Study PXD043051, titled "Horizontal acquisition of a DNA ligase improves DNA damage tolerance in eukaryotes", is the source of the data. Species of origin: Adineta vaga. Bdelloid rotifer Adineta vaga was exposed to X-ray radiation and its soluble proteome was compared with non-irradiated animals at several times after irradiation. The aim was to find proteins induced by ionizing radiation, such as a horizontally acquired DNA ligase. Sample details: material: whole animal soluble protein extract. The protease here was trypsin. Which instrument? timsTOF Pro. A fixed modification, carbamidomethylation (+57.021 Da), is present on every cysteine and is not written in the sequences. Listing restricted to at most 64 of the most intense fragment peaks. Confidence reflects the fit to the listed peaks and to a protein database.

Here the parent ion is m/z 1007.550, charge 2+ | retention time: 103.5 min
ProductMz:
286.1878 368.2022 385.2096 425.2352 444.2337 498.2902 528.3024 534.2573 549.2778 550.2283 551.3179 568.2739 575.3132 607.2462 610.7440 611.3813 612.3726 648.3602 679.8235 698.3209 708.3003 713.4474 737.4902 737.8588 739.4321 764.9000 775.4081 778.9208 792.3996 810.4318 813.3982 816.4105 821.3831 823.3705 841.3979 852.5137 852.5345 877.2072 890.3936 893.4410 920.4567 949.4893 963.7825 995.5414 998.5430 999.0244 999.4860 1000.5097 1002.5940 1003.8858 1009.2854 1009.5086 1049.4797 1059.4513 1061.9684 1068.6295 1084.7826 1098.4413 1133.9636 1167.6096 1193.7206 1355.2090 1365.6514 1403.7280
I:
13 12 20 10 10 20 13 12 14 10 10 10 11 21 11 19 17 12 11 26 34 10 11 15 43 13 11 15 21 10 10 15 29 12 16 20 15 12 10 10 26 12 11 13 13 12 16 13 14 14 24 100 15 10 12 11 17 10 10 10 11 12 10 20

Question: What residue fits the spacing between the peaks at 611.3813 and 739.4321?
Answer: The gap comes to 128.0508. The residue that fits is glutamine (Q), residue mass 128.0586.

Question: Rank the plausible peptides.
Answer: DGVILLQLLEVLTGNECK, confident

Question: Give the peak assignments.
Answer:
m/z 739.4321: b(7)
m/z 708.3003: y(6)
m/z 821.3831: y(7)
m/z 920.4567: y(8)
m/z 607.2462: y(5)
m/z 498.2902: b(5)
m/z 1403.7280: y(12)
m/z 852.5137: b(8)
m/z 385.2096: b(4)
m/z 611.3813: b(6)
m/z 1049.4797: y(9)
m/z 998.5430: precursor-H2O++
m/z 999.0244: precursor-NH3++
m/z 1193.7206: b(11)
m/z 550.2283: y(4)

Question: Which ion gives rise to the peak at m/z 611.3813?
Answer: The peak at m/z 611.3813 is b(6): the first 6 residues (DGVILL), charge 1+.

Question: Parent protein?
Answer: Calponin-homology (CH) domain-containing protein (EDS130_LOCUS1271, A0A813N4U5, Adineta ricciae), residues 75 to 92 (shared; other genes: 6).